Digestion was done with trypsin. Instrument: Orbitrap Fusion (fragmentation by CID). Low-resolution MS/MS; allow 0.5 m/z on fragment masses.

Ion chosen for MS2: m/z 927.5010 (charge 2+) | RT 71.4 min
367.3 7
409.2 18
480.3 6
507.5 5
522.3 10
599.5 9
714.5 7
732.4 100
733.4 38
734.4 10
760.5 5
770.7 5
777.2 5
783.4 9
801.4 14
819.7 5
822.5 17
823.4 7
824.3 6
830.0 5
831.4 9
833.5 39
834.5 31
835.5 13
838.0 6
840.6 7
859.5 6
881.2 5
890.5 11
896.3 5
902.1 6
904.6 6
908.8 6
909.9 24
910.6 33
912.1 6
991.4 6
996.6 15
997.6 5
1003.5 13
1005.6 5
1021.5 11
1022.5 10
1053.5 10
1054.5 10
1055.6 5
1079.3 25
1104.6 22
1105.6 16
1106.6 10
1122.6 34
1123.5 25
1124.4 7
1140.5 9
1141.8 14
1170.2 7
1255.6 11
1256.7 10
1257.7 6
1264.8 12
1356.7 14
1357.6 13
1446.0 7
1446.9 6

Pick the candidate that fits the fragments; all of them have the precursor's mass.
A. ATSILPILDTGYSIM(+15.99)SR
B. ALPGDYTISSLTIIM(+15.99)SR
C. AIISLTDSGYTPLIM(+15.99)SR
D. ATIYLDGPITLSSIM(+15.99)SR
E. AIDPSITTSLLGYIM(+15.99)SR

AIISLTDSGYTPLIM(+15.99)SR (C).

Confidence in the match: 99%
Fragment assignments: 367.3 b4-H2O; 409.2 y3; 480.3 b5-H2O; 522.3 y4; 599.5 b6; 714.5 b7; 732.4 y6; 733.4 y6 iso1; 783.4 b8-H2O; 801.4 b8; 833.5 y7; 840.6 b9-H2O; 996.6 y8; 997.6 y8 iso1; 1003.5 b10-H2O; 1021.5 b10; 1053.5 y9; 1104.6 b11-H2O; 1105.6 b11-H2O iso1; 1122.6 b11; 1123.5 b11 iso1; 1140.5 y10; 1255.6 y11; 1256.7 y11 iso1; 1356.7 y12; 1357.6 y12 iso1; 1446.0 b14; 1446.9 b14 iso1